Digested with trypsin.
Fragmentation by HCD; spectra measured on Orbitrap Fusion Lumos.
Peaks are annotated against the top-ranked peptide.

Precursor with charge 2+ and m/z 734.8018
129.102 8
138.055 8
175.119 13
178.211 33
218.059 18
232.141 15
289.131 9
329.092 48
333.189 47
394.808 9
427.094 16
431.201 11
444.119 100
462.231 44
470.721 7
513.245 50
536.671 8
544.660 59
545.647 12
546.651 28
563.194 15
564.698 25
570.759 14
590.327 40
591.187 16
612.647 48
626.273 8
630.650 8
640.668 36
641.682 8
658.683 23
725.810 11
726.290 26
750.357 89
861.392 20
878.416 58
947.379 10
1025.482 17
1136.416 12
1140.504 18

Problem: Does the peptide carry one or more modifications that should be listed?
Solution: Yes, the peptide carries carbamidomethylation on C1, ammonia loss on Q3 and carbamidomethylation on C7.

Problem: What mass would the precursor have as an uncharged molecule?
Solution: 1467.589 Da, where the mass equals 2 times (m/z − 1.00728).

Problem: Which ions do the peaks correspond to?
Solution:
175.119 y1
232.141 y2
333.189 y3
462.231 y4
590.327 y5
750.357 y6
878.416 y7
1025.482 y8
513.245 y8^2+
1140.504 y9
570.759 y9^2+
626.273 y10^2+
218.059 b2
329.092 b3
444.119 b4
591.187 b5
1136.416 b9
861.392 y7-17
431.201 y7-17^2+
427.094 b4-17
563.194 a5
726.290 precursor-17^2+
289.131 internal C[+57.0215]K

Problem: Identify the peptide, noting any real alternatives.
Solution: C[+57.0215]GQ[-17.0265]DFQC[+57.0215]KETGR (highly likely)

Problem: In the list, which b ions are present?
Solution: b2, b3, b4, b5 and b9.